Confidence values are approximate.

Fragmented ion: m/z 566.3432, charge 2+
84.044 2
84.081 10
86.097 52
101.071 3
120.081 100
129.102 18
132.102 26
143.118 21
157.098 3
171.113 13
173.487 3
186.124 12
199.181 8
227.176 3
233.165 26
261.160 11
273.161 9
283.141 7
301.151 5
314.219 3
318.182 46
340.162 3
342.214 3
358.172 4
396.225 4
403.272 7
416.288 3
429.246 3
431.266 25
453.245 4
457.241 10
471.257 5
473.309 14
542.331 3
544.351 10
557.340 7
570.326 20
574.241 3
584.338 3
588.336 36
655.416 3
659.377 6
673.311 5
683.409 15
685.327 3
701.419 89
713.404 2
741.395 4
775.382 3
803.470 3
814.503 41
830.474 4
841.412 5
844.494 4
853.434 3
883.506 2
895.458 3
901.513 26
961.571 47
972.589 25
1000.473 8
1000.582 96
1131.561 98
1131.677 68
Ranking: {"GLFIIDGKGVL": "very high, 99%"}
Mods: none
Chemical formula: C54H90N12O14
Calculated monoisotopic mass: 1130.6699 Da
Mass error: +1.7 ppm
Backbone bonds with an ion: 9 of 10
From protein: Peroxiredoxin-2 (PRDX2, P32119)
Residues: 128-138
Precursor neutral mass: 1130.672 Da
Stretches of unproven order: G1-L2
Ion assignments:
84.081: imm(K-NH3)
86.097: imm(L/I)
120.081: imm(F)
129.102: internal GV-CO
132.102: y1
143.118: a2
157.098: internal GV
171.113: b2
186.124: internal GK
199.181: internal II-CO
227.176: internal II
233.165: internal LF-CO
261.160: internal LF
301.151: internal DGK
318.182: b3
342.214: internal GKGV
358.172: internal DGKG
403.272: a4
416.288: y4
431.266: b4
473.309: y5
544.351: b5
557.340: prec-H2O(2+)
570.326: y6-H2O
588.336: y6
659.377: b6
683.409: y7-H2O
701.419: y7
814.503: y8
844.494: b8
883.506: b9-H2O
901.513: b9
961.571: y9
972.589: a10
1000.582: b10
1131.677: prec

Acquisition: The sample derives from Homo sapiens. Sample conditions: run type: fraction series; strain: SK-N-MC expressing HLA-A*02:01; material: cells; health: Ewing sarcoma; treatment: untreated; extract: HLA class I peptides (bb7.2 immunoprecipitation); fraction: 8. Digestion: none; peptides measured without protease treatment. Spectrometer: Orbitrap Fusion.